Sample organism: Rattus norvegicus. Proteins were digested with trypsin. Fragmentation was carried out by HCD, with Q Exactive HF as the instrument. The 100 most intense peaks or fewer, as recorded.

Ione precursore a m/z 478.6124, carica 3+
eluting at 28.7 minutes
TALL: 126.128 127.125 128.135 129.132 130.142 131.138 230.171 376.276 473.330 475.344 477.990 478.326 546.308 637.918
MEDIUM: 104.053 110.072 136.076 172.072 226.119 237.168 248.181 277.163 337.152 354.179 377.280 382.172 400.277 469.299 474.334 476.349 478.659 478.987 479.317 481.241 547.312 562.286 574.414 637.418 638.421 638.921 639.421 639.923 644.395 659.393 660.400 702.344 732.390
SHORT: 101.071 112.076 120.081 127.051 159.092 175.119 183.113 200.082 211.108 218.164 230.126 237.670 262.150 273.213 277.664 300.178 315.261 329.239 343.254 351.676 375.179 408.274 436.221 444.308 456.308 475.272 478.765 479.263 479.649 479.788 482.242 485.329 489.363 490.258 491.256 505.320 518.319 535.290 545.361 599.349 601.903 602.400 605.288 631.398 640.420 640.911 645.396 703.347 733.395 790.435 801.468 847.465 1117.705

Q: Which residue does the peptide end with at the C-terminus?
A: Lysine, written K.

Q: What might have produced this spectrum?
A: [TMT6plex]-SASAIMGNPK[TMT6plex]
Conf.: 99%
Lower-ranked matches: none

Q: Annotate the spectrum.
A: 104.053 M immonium | 126.128 tag reporter | 127.125 tag reporter | 128.135 tag reporter | 129.132 tag reporter | 130.142 tag reporter | 131.138 tag reporter | 230.171 tag ion | 237.168 y2++ | 237.670 y2++ M+1 | 376.276 y1 | 377.280 y1 M+1 | 473.330 y2 | 474.334 y2 M+1 | 475.272 b3 | 546.308 b4 | 547.312 b4 M+1 | 631.398 a5 | 644.395 y4 | 645.396 y4 M+1 | 659.393 b5 | 660.400 b5 M+1 | 790.435 b6

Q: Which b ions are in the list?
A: b3, b4, b5 and b6.

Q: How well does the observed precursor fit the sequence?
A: The m/z should be 478.6111 in theory, so the error is +2.8 ppm.

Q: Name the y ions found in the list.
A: y1, y2 and y4.